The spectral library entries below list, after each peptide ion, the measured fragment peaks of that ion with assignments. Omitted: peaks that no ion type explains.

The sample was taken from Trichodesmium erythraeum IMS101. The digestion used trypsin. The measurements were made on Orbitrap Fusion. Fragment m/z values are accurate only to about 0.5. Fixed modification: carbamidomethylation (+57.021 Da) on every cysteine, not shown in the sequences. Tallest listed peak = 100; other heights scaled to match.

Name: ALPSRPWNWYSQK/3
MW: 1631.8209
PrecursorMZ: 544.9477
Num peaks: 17
129.04 18 y1-H2O+ or y2-H2O++
136.12 17 immonium Y
147.09 22 y1+
157.17 100 a2+
159.07 30 immonium W
185.14 20 b2+
258.15 22 y2-NH3+
275.18 19 y2+
362.17 45 y3+
483.89 14 y11+++
525.28 34 y4+ or b5+
624.28 16 y9-NH3++ or y9-H2O++
676.79 36 y10++
711.37 16 y5+
716.30 27 y11-NH3++ or y11-H2O++
724.80 98 y11++
1108.42 13 y8+ or b9+
Confidence: confident, 99%

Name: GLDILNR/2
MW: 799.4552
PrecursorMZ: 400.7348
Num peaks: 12
143.07 100 a2+
157.15 23 y1-H2O+
171.07 17 b2+
175.11 37 y1+
258.15 9 a3+
272.09 32 y2-NH3+
286.06 17 b3+
289.15 13 y2+
385.14 11 y3-NH3+
515.28 48 y4+
613.28 9 y5-NH3+
630.26 69 y5+
Confidence: fairly confident, 95%